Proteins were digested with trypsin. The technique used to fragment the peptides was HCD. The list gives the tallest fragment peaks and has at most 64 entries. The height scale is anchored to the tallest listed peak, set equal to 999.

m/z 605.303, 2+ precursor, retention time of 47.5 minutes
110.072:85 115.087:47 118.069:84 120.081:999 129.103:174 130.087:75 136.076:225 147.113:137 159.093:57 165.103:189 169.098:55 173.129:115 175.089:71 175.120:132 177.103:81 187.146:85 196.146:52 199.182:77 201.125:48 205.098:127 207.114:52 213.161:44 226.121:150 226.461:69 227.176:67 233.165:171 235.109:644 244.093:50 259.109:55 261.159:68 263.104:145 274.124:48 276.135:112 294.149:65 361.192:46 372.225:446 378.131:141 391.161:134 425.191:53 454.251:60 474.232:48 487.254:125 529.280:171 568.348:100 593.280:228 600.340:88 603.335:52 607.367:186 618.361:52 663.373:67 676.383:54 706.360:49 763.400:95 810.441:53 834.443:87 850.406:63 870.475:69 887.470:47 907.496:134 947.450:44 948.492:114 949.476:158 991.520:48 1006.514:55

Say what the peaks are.
y1 +K (147.113), y2 +M[Oxidation] (294.149), y3 +M (425.191), y5 +PA (593.280), y6 +L (706.360), b2 +FQ (276.135), b3 +D (391.161), y1-H2O (129.103), y1-NH3 (130.087), y3-CH4SO (361.192), y5-CH4SO (529.280), y8-CH4SO (870.475), b2-NH3 (259.109), F immonium (120.081)

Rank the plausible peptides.
FQDLLPAMM[Oxidation]K [95%] / FQDLLPAM[Oxidation]MK [5%]

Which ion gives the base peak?
m/z 120.081 is assigned as F immonium, that is, the immonium ion of phenylalanine.